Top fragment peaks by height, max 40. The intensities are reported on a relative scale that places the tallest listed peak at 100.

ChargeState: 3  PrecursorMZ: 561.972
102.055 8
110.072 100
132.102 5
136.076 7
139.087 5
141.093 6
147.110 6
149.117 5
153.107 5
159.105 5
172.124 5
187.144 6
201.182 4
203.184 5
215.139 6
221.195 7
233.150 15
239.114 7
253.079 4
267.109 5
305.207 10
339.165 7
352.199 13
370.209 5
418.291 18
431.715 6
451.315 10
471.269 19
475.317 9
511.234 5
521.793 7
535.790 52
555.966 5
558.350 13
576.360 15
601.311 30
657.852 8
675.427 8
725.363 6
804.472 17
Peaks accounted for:
132.10 → y1 +L
233.15 → y2 +T
370.21 → y3 +H
418.29 → b1 +[iTRAQ8plex]-I
475.32 → b2 +G
576.36 → b3 +T
675.43 → b4 +V
804.47 → b5 +E
471.27 → b6^2+ +H
535.79 → b7^2+ +E
601.31 → b8^2+ +M
657.85 → b9^2+ +L
215.14 → y2-H2O
352.20 → y3-H2O
725.36 → y6-H2O
431.72 → y7-H2O^2+
558.35 → b3-H2O
555.97 → precursor-H2O^3+
239.11 → internal HT
267.11 → internal EH
511.23 → internal HEML
102.06 → Imm-E
110.07 → Imm-H
Top hit: [iTRAQ8plex]-IGTVEHEMLHTL
Certainty: very strong, 99%
Modified residues: an iTRAQ 8-plex tag on the N-terminus | Formula: C67[13C]7H122N19[15N]O22S | Calculated mass: 1682.8968 Da | Intensity explained: 78% | Taxon: Penaeus vannamei | Measured neutral mass: 1682.894 Da | Specificity: one end was not made by the enzyme

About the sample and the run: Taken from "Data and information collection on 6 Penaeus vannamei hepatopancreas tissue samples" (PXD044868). The sample analysed here came from Penaeus vannamei. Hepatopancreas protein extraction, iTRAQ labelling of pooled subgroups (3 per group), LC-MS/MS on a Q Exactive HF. The sample: material: hepatopancreas; treatment: white spot syndrome virus infection; time: 12 h post infection. Proteins were proteolysed with trypsin. Run on Q Exactive HF.